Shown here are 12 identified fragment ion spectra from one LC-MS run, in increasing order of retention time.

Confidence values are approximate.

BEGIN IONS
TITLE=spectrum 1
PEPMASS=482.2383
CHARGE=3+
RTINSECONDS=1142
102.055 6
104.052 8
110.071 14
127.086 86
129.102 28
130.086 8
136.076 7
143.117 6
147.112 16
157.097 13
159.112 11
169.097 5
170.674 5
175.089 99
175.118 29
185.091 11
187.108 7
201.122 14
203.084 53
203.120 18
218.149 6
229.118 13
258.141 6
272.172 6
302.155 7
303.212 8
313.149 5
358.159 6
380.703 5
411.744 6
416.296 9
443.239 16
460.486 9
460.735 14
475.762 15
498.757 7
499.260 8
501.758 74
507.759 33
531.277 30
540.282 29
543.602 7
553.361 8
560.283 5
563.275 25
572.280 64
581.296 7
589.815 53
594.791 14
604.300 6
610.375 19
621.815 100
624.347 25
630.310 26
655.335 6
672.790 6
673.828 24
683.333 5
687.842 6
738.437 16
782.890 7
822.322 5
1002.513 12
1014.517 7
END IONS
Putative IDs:
1) AMVEEM[+15.9949]QGHLKR [confident]
Modified residues: oxidation on M6; Error: -2.2 ppm
Assigned peaks: y(1) +R = 175.118; y(2) +K = 303.212; y(3) +L = 416.296; y(4) +H = 553.361; y(5) +G = 610.375; y(6) +Q = 738.437; y(7)(2+) +M[+15.9949] = 443.239; y(8) +E = 1014.517; y(8)(2+) = 507.759; y(9)(2+) +E = 572.280; y(10)(2+) +V = 621.815; b(2) +AM = 203.084; b(3) +V = 302.155; y(8)-CH4SO(2+) = 475.762; y(8)-H2O(2+) = 498.757; y(9)-CH4SO(2+) = 540.282; y(9)-H2O(2+) = 563.275; y(10)-CH4SO(2+) = 589.815; a(2) = 175.089; VE-CO internal = 201.122; VE internal = 229.118; VEE internal = 358.159; immonium E = 102.055; immonium M = 104.052; immonium H = 110.071; y(8)-H2O(2+) isotope = 499.260

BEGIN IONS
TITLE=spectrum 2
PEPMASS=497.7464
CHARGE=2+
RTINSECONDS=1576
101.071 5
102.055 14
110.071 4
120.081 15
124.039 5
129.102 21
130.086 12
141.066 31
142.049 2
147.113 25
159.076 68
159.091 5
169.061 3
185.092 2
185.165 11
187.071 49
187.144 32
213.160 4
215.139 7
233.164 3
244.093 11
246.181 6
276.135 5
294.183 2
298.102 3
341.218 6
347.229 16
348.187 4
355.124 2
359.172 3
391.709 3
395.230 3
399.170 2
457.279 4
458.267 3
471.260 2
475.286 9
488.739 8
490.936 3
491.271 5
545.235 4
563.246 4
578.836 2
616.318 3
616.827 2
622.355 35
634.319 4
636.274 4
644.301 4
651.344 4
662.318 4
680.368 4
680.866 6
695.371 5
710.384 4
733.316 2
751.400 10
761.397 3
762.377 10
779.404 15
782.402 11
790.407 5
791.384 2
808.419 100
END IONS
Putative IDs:
1) GEGEFQTVK [confident]
Modified residues: none; Error: +1.5 ppm
Assigned peaks: y(1) +K = 147.113; y(2) +V = 246.181; y(3) +T = 347.229; y(4) +Q = 475.286; y(5) +F = 622.355; y(6) +E = 751.400; y(7) +G = 808.419; b(2) +GE = 187.071; b(3) +G = 244.093; y(1)-H2O = 129.102; y(1)-NH3 = 130.086; y(4)-H2O = 457.279; y(7)-H2O = 790.407; b(2)-H2O = 169.061; b(4)-H2O = 355.124; a(2) = 159.076; p-H2O(2+) = 488.739; FQ internal = 276.135; immonium Q = 101.071; immonium E = 102.055; immonium F = 120.081

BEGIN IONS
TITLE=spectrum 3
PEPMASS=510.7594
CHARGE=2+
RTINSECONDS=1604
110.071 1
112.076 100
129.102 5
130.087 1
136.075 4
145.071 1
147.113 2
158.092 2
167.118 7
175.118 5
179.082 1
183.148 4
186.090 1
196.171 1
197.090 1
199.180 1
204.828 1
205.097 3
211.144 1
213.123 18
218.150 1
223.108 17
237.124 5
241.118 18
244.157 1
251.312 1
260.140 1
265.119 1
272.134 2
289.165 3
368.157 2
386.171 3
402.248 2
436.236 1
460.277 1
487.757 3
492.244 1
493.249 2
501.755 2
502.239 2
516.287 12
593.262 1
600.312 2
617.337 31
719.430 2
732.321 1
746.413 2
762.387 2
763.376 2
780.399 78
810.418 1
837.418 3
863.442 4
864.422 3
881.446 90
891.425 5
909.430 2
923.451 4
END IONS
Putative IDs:
1) [+42.0106]-PTYTNLNR [confident]
Modified residues: acetylation on the N-terminus; Error: +0.6 ppm
Assigned peaks: y(1) +R = 175.118; y(2) +N = 289.165; y(3) +L = 402.248; y(4) +N = 516.287; y(5) +T = 617.337; y(6) +Y = 780.399; y(7) +T = 881.446; b(2) +[+42.0106]-PT = 241.118; y(1)-NH3 = 158.092; y(2)-NH3 = 272.134; y(5)-NH3 = 600.312; y(6)-H2O = 762.387; y(6)-NH3 = 763.376; y(7)-H2O = 863.442; y(7)-NH3 = 864.422; b(2)-H2O = 223.108; b(3)-H2O = 386.171; a(1) = 112.076; a(2) = 213.123; p-H2O(2+) = 501.755; TY-CO internal = 237.124; TY internal = 265.119; YTNL internal = 492.244; immonium Y = 136.075

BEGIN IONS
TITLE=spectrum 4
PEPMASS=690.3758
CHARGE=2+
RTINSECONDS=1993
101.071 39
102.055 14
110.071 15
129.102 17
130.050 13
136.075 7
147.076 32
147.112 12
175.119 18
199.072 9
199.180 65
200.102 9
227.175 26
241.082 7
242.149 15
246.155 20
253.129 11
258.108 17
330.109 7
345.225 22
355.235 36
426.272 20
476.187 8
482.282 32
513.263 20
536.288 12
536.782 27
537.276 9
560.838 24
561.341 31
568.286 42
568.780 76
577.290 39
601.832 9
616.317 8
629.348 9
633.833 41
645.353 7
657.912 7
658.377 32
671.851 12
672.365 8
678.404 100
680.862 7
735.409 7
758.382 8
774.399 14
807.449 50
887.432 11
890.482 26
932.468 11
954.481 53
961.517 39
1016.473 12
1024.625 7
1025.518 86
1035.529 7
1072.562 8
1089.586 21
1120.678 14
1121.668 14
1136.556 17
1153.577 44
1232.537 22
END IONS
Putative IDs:
1) LLQAM[+15.9949]EPVHVAR [confident]
Modified residues: oxidation on M5; Error: -1.5 ppm
Assigned peaks: y(1) +R = 175.119; y(2) +A = 246.155; y(3) +V = 345.225; y(4) +H = 482.282; y(6) +PV = 678.404; y(7) +E = 807.449; y(8) +M[+15.9949] = 954.481; y(9) +A = 1025.518; y(9)(2+) = 513.263; y(10) +Q = 1153.577; y(10)(2+) = 577.290; y(11)(2+) +L = 633.833; b(2) +LL = 227.175; b(3) +Q = 355.235; b(4) +A = 426.272; b(9) = 1035.529; y(8)-CH4SO = 890.482; y(9)-CH4SO = 961.517; y(10)-NH3 = 1136.556; y(10)-H2O(2+) = 568.286; y(10)-NH3(2+) = 568.780; y(11)-CH4SO(2+) = 601.832; a(2) = 199.180; p-CH4SO(2+) = 658.377; QA internal = 200.102; LQ internal = 242.149; immonium Q = 101.071; immonium E = 102.055; immonium H = 110.071

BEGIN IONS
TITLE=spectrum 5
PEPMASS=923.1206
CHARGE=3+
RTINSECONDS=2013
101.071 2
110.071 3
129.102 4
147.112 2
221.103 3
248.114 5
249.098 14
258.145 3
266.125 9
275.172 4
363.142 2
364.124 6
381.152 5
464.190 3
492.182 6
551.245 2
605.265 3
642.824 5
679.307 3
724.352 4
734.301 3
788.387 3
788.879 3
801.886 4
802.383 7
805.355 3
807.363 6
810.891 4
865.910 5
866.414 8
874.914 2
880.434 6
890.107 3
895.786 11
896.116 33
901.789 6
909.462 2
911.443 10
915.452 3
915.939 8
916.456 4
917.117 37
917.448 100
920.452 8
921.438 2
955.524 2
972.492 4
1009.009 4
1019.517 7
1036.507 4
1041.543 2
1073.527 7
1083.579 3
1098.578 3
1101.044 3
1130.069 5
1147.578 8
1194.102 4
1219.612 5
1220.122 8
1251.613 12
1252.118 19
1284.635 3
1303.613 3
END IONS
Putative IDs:
1) QHDQLEAQKLEYHQVIQQM[+15.9949]EQK [confident]
Modified residues: oxidation on M19; Error: +0.2 ppm
Assigned peaks: y(1) +K = 147.112; y(2) +Q = 275.172; y(4) +M[+15.9949]E = 551.245; y(5) +Q = 679.307; y(6) +Q = 807.363; y(7) +I = 920.452; y(8) +V = 1019.517; y(9) +Q = 1147.578; y(10) +H = 1284.635; y(10)(2+) = 642.824; y(11)(2+) +Y = 724.352; y(12)(2+) +E = 788.879; y(14)(2+) +KL = 909.462; y(16)(2+) +AQ = 1009.009; y(17)(2+) +E = 1073.527; y(18)(2+) +L = 1130.069; y(19)(2+) +Q = 1194.102; y(20)(2+) +D = 1251.613; y(21)(3+) +H = 880.434; b(2) +QH = 266.125; b(3) +D = 381.152; b(13)(2+) = 810.891; b(14)(2+) +Q = 874.914; y(1)-H2O = 129.102; y(2)-NH3 = 258.145; y(8)-CH4SO = 955.524; y(9)-CH4SO = 1083.579; y(20)-CH4SO(2+) = 1219.612; b(2)-H2O = 248.114; b(2)-NH3 = 249.098; b(3)-H2O = 363.142; b(3)-NH3 = 364.124; b(4)-NH3 = 492.182; b(5)-NH3 = 605.265; b(6)-NH3 = 734.301; b(7)-NH3 = 805.355; b(11)-NH3 = 1303.613; b(13)-H2O(2+) = 801.886; b(13)-NH3(2+) = 802.383; b(14)-H2O(2+) = 865.910; b(14)-NH3(2+) = 866.414; b(15)-H2O(2+) = 915.452; b(15)-NH3(2+) = 915.939; b(16)-NH3(2+) = 972.492; b(17)-NH3(2+) = 1036.507; a(1) = 101.071; p-CH4SO(3+) = 901.789; p-H2O(3+) = 917.117; p-NH3(3+) = 917.448; immonium H = 110.071; y(20)-CH4SO(2+) isotope = 1220.122; y(20)(2+) isotope = 1252.118

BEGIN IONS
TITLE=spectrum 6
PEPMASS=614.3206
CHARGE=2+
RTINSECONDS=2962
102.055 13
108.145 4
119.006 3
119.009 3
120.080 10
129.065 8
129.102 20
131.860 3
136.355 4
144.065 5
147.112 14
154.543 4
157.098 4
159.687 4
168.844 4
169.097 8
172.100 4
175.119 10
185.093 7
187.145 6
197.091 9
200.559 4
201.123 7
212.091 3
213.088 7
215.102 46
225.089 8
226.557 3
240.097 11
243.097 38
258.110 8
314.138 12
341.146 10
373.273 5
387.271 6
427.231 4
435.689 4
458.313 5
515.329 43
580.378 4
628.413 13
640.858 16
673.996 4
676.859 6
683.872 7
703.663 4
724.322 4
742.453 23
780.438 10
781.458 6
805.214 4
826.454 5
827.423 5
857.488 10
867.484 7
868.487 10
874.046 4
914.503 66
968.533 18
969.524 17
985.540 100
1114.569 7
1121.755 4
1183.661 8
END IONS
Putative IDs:
1) [+42.0106]-AEAGDNLGALVR [confident]
Modified residues: acetylation on the N-terminus; Error: +0.9 ppm
Assigned peaks: y(1) +R = 175.119; y(3) +LV = 387.271; y(5) +GA = 515.329; y(6) +L = 628.413; y(7) +N = 742.453; y(8) +D = 857.488; y(9) +G = 914.503; y(10) +A = 985.540; b(2) +[+42.0106]-AE = 243.097; b(3) +A = 314.138; b(2)-H2O = 225.089; a(2) = 215.102; AG internal = 129.065; EAG-H2O internal = 240.097; EAG internal = 258.110; immonium E = 102.055

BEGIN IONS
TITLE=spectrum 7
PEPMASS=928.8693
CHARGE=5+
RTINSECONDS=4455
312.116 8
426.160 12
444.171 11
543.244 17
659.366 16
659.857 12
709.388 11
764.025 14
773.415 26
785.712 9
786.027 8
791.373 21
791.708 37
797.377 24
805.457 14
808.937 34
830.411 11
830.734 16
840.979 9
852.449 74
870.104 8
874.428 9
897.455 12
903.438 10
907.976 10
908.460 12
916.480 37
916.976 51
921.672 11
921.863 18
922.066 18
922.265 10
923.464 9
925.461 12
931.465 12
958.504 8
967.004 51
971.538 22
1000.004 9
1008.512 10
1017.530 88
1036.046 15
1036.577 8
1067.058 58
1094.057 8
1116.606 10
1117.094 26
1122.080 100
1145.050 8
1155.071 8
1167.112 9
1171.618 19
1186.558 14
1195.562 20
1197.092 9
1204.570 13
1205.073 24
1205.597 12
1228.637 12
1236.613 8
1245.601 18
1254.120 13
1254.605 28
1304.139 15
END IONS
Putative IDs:
1) [+43.0058]-KNREELDKYWSQQIEESTTVVTTQSAEVGAAETTLTELRR [fairly confident]
Modified residues: carbamylation on the N-terminus; Error: +2.1 ppm
Assigned peaks: y(12)(2+) = 659.366; y(14)(2+) +EV = 773.415; y(15)(2+) +A = 808.937; y(16)(2+) +S = 852.449; y(17)(2+) +Q = 916.480; y(18)(2+) +T = 967.004; y(19)(2+) +T = 1017.530; y(20)(2+) +V = 1067.058; y(21)(2+) +V = 1116.606; y(22)(2+) +T = 1167.112; b(14)(2+) = 931.465; b(19)(2+) = 1205.073; b(20)(2+) +V = 1254.605; b(21)(2+) +V = 1304.139; b(22)(3+) +T = 903.438; y(17)-NH3(2+) = 907.976; y(18)-NH3(2+) = 958.504; y(19)-H2O(2+) = 1008.512; b(20)-H2O(2+) = 1245.601; p-NH3(5+) = 925.461; y(17)(2+) isotope = 916.976

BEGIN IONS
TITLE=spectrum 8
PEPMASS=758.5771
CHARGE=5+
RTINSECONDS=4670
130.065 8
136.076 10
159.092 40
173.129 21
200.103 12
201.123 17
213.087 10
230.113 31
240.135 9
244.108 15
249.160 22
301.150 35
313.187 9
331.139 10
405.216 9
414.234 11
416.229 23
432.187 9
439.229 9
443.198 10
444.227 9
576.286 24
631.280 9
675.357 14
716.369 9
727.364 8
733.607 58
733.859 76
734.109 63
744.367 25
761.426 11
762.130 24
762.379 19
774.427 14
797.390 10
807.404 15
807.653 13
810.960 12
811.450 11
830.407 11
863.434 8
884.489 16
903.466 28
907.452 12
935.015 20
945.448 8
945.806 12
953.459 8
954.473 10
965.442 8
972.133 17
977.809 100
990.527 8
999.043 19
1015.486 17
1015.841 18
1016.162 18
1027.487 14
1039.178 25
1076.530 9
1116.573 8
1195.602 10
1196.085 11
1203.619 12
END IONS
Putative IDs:
1) ISGWTQALPDMVVSHLFGKEEMQSNVEVVHTYR picked at isotope +1 [fairly confident]
Modified residues: none
Assigned peaks: y(3) +TYR = 439.229; y(4) +H = 576.286; y(5) +V = 675.357; y(6) +V = 774.427; y(7) +E = 903.466; y(9) +NV = 1116.573; y(10) +S = 1203.619; y(16)(2+) = 953.459; y(20)(3+) = 797.390; y(21)(3+) +V = 830.407; y(22)(3+) +V = 863.434; y(24)(3+) +DM = 945.448; y(25)(3+) +P = 977.809; y(26)(3+) +L = 1015.486; y(27)(3+) +A = 1039.178; b(2) +IS = 201.123; b(4) +GW = 444.227; b(7) +TQA = 744.367; b(3)-H2O = 240.135; a(2) = 173.129; a(4) = 416.229; a(7) = 716.369; TQA internal = 301.150; QAL internal = 313.187; SGW internal = 331.139; TQAL internal = 414.234; SGWT internal = 432.187; PDMV internal = 443.198; immonium Y = 136.076; immonium W = 159.092

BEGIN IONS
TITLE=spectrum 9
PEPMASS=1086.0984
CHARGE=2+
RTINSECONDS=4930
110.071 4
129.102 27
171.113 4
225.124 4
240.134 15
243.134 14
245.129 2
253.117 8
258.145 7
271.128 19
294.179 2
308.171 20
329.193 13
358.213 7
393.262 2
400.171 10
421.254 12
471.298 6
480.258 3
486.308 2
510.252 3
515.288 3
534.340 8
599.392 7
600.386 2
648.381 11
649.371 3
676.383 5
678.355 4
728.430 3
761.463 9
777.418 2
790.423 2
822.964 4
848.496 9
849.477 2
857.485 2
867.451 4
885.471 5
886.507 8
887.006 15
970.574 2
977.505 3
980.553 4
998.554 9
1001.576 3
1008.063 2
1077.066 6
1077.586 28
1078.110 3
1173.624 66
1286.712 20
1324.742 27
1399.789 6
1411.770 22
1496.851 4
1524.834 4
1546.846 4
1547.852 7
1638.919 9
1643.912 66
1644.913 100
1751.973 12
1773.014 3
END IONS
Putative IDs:
1) [+42.0106]-DLEKPFLLPVEAVYSVPGR [fairly confident]
Modified residues: acetylation on the N-terminus; Error: +6.8 ppm
Assigned peaks: y(3) +PGR = 329.193; y(5) +SV = 515.288; y(6) +Y = 678.355; y(7) +V = 777.418; y(9) +EA = 977.505; y(11) +PV = 1173.624; y(12) +L = 1286.712; y(13) +L = 1399.789; y(14) +F = 1546.846; y(15) +P = 1643.912; y(16)(2+) +K = 886.507; b(2) +[+42.0106]-DL = 271.128; b(3) +E = 400.171; b(7) = 885.471; b(8) +L = 998.554; b(2)-H2O = 253.117; b(4)-H2O = 510.252; b(7)-H2O = 867.451; a(2) = 243.134; AV internal = 171.113; EK-H2O internal = 240.134; PF internal = 245.129; EK internal = 258.145; PFL internal = 358.213; PFLL internal = 471.298; KPFL internal = 486.308; y(16)(2+) isotope = 887.006; y(14) isotope = 1547.852; y(15) isotope = 1644.913

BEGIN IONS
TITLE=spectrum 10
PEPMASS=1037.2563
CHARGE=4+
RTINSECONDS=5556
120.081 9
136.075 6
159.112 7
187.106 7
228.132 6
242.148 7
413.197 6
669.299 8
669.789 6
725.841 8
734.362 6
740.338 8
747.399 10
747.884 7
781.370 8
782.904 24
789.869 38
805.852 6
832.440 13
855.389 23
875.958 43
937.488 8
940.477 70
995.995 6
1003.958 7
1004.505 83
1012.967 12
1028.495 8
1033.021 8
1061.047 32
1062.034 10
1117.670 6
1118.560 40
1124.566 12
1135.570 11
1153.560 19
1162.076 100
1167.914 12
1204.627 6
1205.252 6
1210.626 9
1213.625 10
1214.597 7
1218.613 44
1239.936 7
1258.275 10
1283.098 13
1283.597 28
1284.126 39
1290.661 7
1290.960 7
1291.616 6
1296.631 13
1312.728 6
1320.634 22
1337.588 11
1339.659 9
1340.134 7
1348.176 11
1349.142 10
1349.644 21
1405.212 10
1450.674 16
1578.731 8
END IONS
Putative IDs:
1) VSADGSQEPTHDILQMLSDLQESVASSRPQEVSAYLTR picked at isotope +1 [fairly confident]
Modified residues: none
Assigned peaks: y(14)(2+) = 782.904; y(15)(2+) +V = 832.440; y(16)(2+) +S = 875.958; y(17)(2+) +E = 940.477; y(18)(2+) +Q = 1004.505; y(19)(2+) +L = 1061.047; y(20)(2+) +D = 1118.560; y(21)(2+) +S = 1162.076; y(22)(2+) +L = 1218.613; y(23)(2+) +M = 1284.126; y(24)(2+) +Q = 1348.176; y(30)(3+) = 1124.566; y(34)(3+) = 1258.275; y(35)(3+) +D = 1296.631; b(2) +VS = 187.106; b(13) = 1337.588; b(13)(2+) = 669.299; b(14) +L = 1450.674; b(14)(2+) = 725.841; b(15) +Q = 1578.731; b(15)(2+) = 789.869; b(16)(2+) +M = 855.389; b(19)(2+) +LSD = 1012.967; y(18)-NH3(2+) = 995.995; y(21)-NH3(2+) = 1153.560; y(24)-NH3(2+) = 1339.659; b(19)-H2O(2+) = 1003.958; a(2) = 159.112; LQ internal = 242.148; immonium Y = 136.075

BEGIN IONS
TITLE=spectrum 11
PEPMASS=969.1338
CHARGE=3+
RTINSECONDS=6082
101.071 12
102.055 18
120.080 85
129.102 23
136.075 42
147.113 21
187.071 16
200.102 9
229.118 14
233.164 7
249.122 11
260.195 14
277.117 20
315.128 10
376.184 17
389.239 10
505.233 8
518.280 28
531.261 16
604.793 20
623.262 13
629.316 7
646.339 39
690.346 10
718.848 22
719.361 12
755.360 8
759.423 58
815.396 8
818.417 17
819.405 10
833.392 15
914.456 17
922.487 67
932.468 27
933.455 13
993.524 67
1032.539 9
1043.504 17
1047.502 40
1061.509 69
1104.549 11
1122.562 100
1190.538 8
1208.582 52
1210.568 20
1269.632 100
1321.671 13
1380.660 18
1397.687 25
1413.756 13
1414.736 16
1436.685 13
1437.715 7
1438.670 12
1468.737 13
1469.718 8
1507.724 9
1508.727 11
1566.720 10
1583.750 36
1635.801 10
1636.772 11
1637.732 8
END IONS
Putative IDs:
1) EDSYKPIVEFIDAQFEAYLQEELK picked at isotope +1 [fairly confident]
Modified residues: none
Assigned peaks: y(1) +K = 147.113; y(2) +L = 260.195; y(3) +E = 389.239; y(4) +E = 518.280; y(5) +Q = 646.339; y(6) +L = 759.423; y(7) +Y = 922.487; y(8) +A = 993.524; y(9) +E = 1122.562; y(10) +F = 1269.632; y(11) +Q = 1397.687; y(12) +A = 1468.737; y(13) +D = 1583.750; b(5) = 623.262; b(7) +PI = 833.392; b(8) +V = 932.468; b(9) +E = 1061.509; b(9)(2+) = 531.261; b(10) +F = 1208.582; b(10)(2+) = 604.793; b(11) +I = 1321.671; b(12) +D = 1436.685; b(12)(2+) = 718.848; b(13) +A = 1507.724; b(14) +Q = 1635.801; y(1)-H2O = 129.102; y(5)-NH3 = 629.316; y(9)-H2O = 1104.549; y(11)-NH3 = 1380.660; y(11)-H2O(2+) = 690.346; y(13)-NH3 = 1566.720; b(7)-H2O = 815.396; b(8)-H2O = 914.456; b(9)-H2O = 1043.504; a(1) = 102.055; DA internal = 187.071; AQ internal = 200.102; VE internal = 229.118; EF-CO internal = 249.122; EF internal = 277.117; DAQ internal = 315.128; VEF internal = 376.184; immonium Q = 101.071; immonium F = 120.080; immonium Y = 136.075; b(13) isotope = 1508.727

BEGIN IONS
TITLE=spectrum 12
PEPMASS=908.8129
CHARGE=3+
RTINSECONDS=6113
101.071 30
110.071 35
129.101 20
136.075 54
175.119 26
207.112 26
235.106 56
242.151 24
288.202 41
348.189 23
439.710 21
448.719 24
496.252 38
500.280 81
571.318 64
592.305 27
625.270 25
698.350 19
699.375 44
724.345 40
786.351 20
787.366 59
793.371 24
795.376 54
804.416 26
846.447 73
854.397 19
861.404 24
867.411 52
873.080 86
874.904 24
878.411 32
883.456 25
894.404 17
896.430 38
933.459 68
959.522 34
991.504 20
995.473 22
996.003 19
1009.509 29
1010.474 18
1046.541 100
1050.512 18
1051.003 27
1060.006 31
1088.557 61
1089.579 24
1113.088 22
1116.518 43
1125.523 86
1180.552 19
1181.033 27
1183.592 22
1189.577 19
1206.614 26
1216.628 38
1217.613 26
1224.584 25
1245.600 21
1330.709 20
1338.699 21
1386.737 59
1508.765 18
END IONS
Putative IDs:
1) HQMDLVATLSQLGLQELFQAPDLR picked at isotope +1 [fairly confident]
Modified residues: none
Assigned peaks: y(1) +R = 175.119; y(2) +L = 288.202; y(4) +PD = 500.280; y(5) +A = 571.318; y(6) +Q = 699.375; y(7) +F = 846.447; y(8) +L = 959.522; y(9) +E = 1088.557; y(10) +Q = 1216.628; y(12) +GL = 1386.737; b(5) = 625.270; b(6) +V = 724.345; b(7) +A = 795.376; b(8) +T = 896.430; b(8)(2+) = 448.719; b(9) +L = 1009.509; b(11) +SQ = 1224.584; b(8)-H2O = 878.411; b(8)-H2O(2+) = 439.710; b(9)-H2O = 991.504; b(9)-H2O(2+) = 496.252; b(11)-H2O = 1206.614; QL internal = 242.151; immonium Q = 101.071; immonium H = 110.071

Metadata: Species of origin: Homo sapiens. The peptides result from digestion with trypsin. Fragmentation type: HCD.